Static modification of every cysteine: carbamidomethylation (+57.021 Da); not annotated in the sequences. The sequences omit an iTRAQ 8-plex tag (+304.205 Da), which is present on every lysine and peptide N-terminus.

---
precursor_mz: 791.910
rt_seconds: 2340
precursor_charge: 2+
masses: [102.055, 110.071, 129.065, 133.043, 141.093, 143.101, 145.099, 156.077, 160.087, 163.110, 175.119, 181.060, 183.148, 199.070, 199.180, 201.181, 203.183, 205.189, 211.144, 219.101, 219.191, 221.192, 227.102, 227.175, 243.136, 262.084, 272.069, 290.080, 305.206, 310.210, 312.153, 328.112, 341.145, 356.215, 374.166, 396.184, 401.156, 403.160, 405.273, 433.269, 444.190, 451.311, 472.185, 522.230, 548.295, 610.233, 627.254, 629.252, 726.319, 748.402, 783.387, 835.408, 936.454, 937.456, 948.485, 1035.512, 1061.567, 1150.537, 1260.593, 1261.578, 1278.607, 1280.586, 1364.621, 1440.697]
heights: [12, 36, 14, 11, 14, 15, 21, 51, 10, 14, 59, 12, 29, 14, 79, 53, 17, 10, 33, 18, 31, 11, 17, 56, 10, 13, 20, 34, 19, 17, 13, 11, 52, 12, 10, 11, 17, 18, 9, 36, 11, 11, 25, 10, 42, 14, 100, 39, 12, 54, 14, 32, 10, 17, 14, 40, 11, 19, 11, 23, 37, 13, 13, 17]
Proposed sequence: QDATDLLMSER, very high
Modified residues: only the fixed ones
Elemental formula: C58[13C]7H111N18[15N]O24S
Monoisotopic mass: 1581.7975 Da
Intensity explained: 24%
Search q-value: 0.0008
Protein: Adapter molecule Crk (C7M84_014157, A0A3R7M5K7)
Protein's organism: Penaeus vannamei
Measured neutral mass: 1581.805 Da
Order not fixed by the main ion series: A3-D5, M8-E10
Fragment ions:
102.055: imm. E
175.119: y(1)
374.166: y(3)-NH3
405.273: a(1)
433.269: b(1)
522.230: y(4)
548.295: b(2)
748.402: y(6)
783.387: p-NH3^2
835.408: b(5)
948.485: b(6)
1035.512: y(9)
1061.567: b(7)
1150.537: y(10)

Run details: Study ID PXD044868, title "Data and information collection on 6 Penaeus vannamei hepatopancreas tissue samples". The origin of the sample is Penaeus vannamei. Recorded for this sample: material: hepatopancreas; treatment: white spot syndrome virus infection; time: 12 h post infection. Digestion protease: trypsin. Instrument of acquisition: Q Exactive HF.